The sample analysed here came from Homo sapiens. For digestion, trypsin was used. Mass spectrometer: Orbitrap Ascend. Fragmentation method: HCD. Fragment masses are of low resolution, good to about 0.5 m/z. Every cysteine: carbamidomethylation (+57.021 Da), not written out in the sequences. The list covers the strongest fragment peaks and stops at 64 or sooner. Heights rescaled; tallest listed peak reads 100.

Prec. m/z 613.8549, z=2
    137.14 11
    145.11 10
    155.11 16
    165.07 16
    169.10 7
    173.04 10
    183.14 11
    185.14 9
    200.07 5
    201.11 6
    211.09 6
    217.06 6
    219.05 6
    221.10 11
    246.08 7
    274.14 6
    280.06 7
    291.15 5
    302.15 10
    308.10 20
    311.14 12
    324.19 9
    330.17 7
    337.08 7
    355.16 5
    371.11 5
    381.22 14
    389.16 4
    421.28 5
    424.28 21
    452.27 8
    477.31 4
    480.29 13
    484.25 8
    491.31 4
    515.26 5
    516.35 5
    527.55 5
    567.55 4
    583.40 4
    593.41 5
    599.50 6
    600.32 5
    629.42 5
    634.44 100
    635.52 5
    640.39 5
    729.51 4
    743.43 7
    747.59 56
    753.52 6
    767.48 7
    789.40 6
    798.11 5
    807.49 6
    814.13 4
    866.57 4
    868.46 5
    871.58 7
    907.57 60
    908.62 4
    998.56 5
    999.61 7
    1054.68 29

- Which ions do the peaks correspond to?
  y1-H2O	137.14
a2	145.11
y1 or b2-H2O	155.11
b2	173.04
b3-H2O	302.15
y3	311.14
y4	424.28
a4	452.27
b4	480.29
b5	593.41
y6	634.44
y6 M+1	635.52
y7-H2O	729.51
y7	747.59
y8	907.57
y8 M+1	908.62
y9	1054.68

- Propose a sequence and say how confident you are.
  ATFCLPILGVK(+8) (99%)

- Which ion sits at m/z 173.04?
  You are looking at b2 at m/z 173.04, which corresponds to the first 2 residues (AT), charge 1+.

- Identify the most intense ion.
  That's y6 at m/z 634.44, in other words the last 6 residues (PILGVK), charge 1+.

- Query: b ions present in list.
  b2, b4 and b5.

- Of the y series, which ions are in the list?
  y3, y4, y6, y7, y8 and y9.